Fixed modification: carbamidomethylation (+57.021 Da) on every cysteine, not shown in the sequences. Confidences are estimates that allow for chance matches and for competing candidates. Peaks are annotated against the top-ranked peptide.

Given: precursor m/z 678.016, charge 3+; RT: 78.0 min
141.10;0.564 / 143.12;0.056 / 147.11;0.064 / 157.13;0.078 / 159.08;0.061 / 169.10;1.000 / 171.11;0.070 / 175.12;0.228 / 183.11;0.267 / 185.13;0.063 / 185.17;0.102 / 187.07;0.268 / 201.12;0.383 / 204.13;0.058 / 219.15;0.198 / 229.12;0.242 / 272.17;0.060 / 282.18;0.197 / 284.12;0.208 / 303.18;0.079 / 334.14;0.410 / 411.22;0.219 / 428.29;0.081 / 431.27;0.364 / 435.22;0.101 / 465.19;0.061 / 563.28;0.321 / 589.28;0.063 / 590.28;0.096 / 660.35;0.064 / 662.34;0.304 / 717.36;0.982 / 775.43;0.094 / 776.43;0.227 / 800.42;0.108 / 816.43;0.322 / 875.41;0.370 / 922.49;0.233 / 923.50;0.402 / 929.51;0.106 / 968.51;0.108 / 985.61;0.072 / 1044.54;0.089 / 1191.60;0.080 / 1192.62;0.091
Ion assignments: y1+ = 147.11 | y3+ = 431.27 | y6+ = 660.35 | y7+ = 717.36 | y8+ = 816.43 | y9+ = 929.51 | y10+ = 1044.54 | y11+ = 1191.60 | b2+ = 229.12 | a2+ = 201.12 | int PAL = 282.18 | int DPA = 284.12 | int PALE = 411.22
Peptide: LDPALETTFDIVGGGDQRK
Probability correct: 99%
PTMs: none | Monoisotopic mass: 2031.0273 Da | Share of listed intensity explained: 35% | Cleavages seen: 9 of 18 | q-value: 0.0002 | Neutral mass: 2031.026 Da | Residues the ladder does not order: L1-D2, P3-T8, G14-D16, Q17-R18
Likely also present: GEFVFLVGASGSGK [z=2] - b2+ = 187.07 | y2+ = 204.13 | b3+ = 334.14 | y5+ = 435.22 | y7+ = 563.28 | y8+ = 662.34 | y9+ = 775.43 | y10+ = 922.49

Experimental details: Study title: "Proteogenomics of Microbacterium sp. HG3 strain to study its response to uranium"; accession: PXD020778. The biological material was derived from Microbacterium sp. Conditions of this sample: strain: HG3. The peptides come from proteins digested with trypsin. Spectra were acquired on Q Exactive HF.